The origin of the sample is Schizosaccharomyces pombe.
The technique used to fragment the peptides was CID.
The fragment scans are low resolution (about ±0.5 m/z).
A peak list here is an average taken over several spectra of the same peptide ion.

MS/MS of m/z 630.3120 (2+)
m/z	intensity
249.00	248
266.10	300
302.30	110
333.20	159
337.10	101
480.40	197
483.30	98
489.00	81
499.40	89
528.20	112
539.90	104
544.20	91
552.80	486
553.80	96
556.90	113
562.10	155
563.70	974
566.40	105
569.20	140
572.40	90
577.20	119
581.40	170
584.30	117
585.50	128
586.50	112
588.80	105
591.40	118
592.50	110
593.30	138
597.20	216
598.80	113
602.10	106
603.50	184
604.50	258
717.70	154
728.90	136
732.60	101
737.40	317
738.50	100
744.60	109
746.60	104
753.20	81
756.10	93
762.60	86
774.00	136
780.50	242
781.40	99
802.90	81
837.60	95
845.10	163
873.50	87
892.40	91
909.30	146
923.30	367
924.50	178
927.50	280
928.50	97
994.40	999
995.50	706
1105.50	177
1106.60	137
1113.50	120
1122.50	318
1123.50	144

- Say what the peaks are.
  b_2-NH3 (249.00), b_2 (266.10), y_2 (333.20), b_3 (337.10), y_3 (480.40), y_9-H2O++ (552.80), y_5 (737.40), y_5 isotope (738.50), b_7 (780.50), b_7 isotope (781.40), y_7 (923.30), b_8 (927.50), b_8 isotope (928.50), y_8 (994.40), y_8 isotope (995.50), y_9-NH3 (1105.50), y_9-NH3 isotope (1106.60), b_9 (1113.50), y_9 (1122.50), y_9 isotope (1123.50)

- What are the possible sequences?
  - HQASVQEFWK, confident

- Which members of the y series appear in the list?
  y2, y3, y5, y7, y8 and y9.